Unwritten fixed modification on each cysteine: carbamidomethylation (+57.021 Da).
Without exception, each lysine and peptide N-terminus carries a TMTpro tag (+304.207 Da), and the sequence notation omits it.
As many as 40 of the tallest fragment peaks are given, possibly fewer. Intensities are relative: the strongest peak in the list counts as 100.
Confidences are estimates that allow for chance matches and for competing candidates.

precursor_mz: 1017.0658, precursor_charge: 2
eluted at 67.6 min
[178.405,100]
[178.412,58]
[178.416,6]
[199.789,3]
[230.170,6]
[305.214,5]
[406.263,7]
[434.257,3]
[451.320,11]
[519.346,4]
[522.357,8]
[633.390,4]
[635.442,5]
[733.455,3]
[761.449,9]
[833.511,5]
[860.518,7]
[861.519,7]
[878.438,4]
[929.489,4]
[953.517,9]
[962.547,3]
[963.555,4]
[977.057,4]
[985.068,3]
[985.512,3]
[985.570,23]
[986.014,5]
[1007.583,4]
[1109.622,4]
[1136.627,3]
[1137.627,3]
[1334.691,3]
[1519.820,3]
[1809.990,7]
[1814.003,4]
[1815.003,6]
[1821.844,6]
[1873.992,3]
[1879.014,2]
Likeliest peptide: TINQVFEM[Oxidation]DIAK (99%)
Modified residues: oxidation on M8; Molecular formula: C78[13C]14H151N17[15N]4O27S; Error: +0.5 ppm; Bond coverage: 10 of 11; Source protein: TBC1 domain family member 1 (TBC1D1, Q86TI0); Precursor neutral mass: 2032.117 Da; Residues whose order the peaks leave open: M8-D9
Ions assigned: 451.320 -> y1; 761.449 -> b4; 522.357 -> y2; 861.519 -> b5 13C; 406.263 -> b1; 860.518 -> b5; 305.214 -> cleaved tag; 635.442 -> y3; 833.511 -> y5-CH4SO; 519.346 -> b2; 1109.622 -> y7-CH4SO; 633.390 -> b3; 1007.583 -> b6; 1137.627 -> b7 13C; 985.068 -> precursor-CH4SO^2+; 1136.627 -> b7; 733.455 -> a4; 962.547 -> y6-CH4SO; 1334.691 -> b9-CH4SO

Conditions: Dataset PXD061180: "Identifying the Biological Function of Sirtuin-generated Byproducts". Organism of origin: Homo sapiens. Sample details: strain: HCT116; material: cell lysate; extract: soluble fraction after 48-58 °C heat gradient; multiplexed treatments: water control, O-acetyl-ADP-ribose, ADP-ribose, nicotinamide, NAD, AMP (1 mM each). Proteolysis: trypsin. Run on Orbitrap Fusion Lumos, fragmented with HCD.